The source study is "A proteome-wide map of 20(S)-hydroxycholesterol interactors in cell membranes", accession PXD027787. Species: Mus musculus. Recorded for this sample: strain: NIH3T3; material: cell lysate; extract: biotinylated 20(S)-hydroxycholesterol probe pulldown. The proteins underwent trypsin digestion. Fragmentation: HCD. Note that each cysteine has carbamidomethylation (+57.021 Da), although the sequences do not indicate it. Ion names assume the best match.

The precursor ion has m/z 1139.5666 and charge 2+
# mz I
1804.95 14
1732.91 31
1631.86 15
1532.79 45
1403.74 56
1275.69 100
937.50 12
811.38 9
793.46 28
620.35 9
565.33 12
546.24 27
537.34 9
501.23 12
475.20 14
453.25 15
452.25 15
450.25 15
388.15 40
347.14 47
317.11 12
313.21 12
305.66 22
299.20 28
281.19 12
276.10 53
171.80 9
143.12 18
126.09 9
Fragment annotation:
ion	m/z
b2	276.10
b3	347.14
y3	450.25
b4	475.20
b5	546.24
y5	620.35
y8	937.50
y11	1275.69
y13	1403.74
y14	1532.79
y15	1631.86
y16	1732.91
Match: M(+15.99)QAQATVEGAPQLSMVGLFQR
Reliability: 0.99
Modified residues: oxidation on M1 | Formula: C97H160N28O31S2 | Monoisotopic mass: 2277.1246 Da | Precursor mass error: -2.6 ppm | Intensity explained: 61% | Bond coverage: 11 of 20 | Taxon: Mus musculus | Measured neutral mass: 2277.119 Da | Order taken from the database: M1-Q2, G9-A10, P11-L13, S14-V16, G17-L18, F19-R21